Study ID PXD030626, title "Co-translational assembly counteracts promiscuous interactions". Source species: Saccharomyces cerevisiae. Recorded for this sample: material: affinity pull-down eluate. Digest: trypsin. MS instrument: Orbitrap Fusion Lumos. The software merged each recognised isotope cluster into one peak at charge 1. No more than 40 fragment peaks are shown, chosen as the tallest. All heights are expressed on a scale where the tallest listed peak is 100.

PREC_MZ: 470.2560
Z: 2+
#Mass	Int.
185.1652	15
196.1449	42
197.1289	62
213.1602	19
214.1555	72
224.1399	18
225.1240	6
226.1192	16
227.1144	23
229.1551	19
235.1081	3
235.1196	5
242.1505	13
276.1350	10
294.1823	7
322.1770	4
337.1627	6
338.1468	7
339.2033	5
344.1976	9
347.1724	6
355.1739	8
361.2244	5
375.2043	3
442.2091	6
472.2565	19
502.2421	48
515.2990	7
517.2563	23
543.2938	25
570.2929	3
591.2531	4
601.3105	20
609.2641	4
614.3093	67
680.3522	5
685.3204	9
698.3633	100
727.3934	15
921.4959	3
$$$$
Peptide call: QLPVFQAH
ID confidence: very strong
Theoretical neutral mass: 938.4974 Da
Backbone bonds with an ion: 5 of 7
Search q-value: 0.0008
Source protein: Reticulon-like protein 1 (RTN1, Q04947)
Protein positions: 107-114
Taxon: Saccharomyces cerevisiae
Neutral mass: 938.497 Da
Specificity: one end was not made by the enzyme
Labelled peaks:
y6	698.3633
a2	214.1555
internal PV	197.1289
y4	502.2421
internal PVFQA	543.2938
y2	227.1144
y5	601.3105
internal PVFQ	472.2565
b2-H2O	224.1399
b2	242.1505
internal FQ	276.1350
internal PVF	344.1976
y3	355.1739
y3-NH3	338.1468
internal FQA	347.1724
y3-H2O	337.1627
b2-NH3	225.1240
b3	339.2033
b3-NH3	322.1770
internal VFQ	375.2043